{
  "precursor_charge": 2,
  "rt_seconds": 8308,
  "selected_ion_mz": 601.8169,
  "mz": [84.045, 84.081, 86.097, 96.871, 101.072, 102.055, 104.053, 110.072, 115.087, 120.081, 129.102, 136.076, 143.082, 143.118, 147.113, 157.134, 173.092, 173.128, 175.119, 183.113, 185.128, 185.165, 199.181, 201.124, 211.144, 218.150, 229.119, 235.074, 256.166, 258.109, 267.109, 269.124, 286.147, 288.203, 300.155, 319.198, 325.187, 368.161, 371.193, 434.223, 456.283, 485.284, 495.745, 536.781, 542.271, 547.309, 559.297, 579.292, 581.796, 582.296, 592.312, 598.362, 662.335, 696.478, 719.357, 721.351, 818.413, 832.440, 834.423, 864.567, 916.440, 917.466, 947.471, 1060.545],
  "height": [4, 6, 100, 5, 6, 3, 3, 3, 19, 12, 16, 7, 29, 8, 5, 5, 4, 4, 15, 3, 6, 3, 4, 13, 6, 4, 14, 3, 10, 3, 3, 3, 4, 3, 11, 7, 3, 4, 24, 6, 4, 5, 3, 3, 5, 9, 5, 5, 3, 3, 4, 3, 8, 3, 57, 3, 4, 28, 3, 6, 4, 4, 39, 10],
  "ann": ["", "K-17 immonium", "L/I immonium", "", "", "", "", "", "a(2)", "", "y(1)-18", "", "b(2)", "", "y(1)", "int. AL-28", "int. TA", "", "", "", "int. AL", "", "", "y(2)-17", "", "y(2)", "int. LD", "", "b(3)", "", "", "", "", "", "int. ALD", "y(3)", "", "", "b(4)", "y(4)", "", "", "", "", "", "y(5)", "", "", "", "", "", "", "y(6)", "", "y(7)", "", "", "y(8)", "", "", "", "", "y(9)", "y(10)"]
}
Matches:
- AALDIGDLDTAK	99%
Mods: none | Molecular formula: C51H87N13O20 | Error: +0.2 ppm | Matched intensity: 70% | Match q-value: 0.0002 | Residues the ladder does not order: none

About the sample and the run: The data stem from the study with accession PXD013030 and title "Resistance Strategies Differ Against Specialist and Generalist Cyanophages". Experimental condition: organism: Synechococcus; treatment: cyanophage infection. The proteins were cleaved with trypsin. Peptides were fragmented with HCD and the spectra were recorded on Q Exactive.